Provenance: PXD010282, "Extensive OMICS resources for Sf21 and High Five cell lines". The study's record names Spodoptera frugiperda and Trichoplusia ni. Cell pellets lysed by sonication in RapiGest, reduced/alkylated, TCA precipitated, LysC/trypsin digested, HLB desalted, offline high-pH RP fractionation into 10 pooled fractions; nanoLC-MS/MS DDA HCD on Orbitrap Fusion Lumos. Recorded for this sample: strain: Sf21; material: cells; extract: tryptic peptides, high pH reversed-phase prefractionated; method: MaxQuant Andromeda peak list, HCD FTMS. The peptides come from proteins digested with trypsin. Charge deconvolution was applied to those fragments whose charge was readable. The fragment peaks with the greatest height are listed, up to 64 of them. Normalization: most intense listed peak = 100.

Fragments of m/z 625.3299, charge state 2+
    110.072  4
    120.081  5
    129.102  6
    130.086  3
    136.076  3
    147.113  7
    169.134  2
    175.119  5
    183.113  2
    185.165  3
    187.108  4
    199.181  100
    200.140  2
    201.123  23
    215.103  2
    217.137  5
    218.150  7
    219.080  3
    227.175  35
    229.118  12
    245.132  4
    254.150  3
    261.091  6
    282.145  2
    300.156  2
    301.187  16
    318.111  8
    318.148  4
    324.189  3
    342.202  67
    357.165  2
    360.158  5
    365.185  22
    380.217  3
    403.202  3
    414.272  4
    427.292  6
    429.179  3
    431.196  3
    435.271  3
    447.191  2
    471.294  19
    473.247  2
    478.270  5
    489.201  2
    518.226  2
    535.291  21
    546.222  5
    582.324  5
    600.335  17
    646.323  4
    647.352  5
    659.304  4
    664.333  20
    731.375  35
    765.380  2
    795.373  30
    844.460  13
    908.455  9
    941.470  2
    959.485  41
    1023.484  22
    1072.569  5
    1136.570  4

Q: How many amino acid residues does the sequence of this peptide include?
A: It contains 11 residues.

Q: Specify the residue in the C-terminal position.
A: It is lysine (K).

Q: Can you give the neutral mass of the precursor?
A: In daltons, 1248.645, from (m/z − 1.00728) × 2.

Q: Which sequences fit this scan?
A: LLDIMEGLM(+15.99)AK
Estimated probability: 99%

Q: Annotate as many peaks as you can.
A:
mz,ion
129.102,y(1)-H2O
130.086,y(1)-NH3
147.113,y(1)
199.181,a(2)
200.140,y(2)-H2O
201.123,y(2)-NH3
217.137,int(IM-CO)
218.150,y(2)
219.080,int(M(+15.99)A)
227.175,b(2)
229.118,int(LD)
245.132,int(IM)
261.091,int(ME)
282.145,int(EGL-H2O)
300.156,int(EGL)
301.187,y(3)-CH4SO
318.111,int(MEG)
318.148,int(GLM(+15.99))
324.189,b(3)-H2O
342.202,b(3)
360.158,int(DIM)
365.185,y(3)
414.272,y(4)-CH4SO
431.196,int(IMEG)
447.191,int(EGLM(+15.99))
471.294,y(5)-CH4SO
478.270,y(4)
489.201,int(DIME)
535.291,y(5)
600.335,y(6)-CH4SO
646.323,y(6)-H2O
664.333,y(6)
731.375,y(7)-CH4SO
795.373,y(7)
844.460,y(8)-CH4SO
908.455,y(8)
959.485,y(9)-CH4SO
1023.484,y(9)
1072.569,y(10)-CH4SO
1136.570,y(10)

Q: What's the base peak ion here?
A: m/z 199.181 is due to a(2), that is, the first 2 residues (LL), charge 1+, minus CO.

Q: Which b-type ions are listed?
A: b2 and b3.

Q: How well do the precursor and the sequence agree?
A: Theoretical m/z = 625.3302, thus error = -0.4 ppm.

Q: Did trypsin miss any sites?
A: No missed cleavages.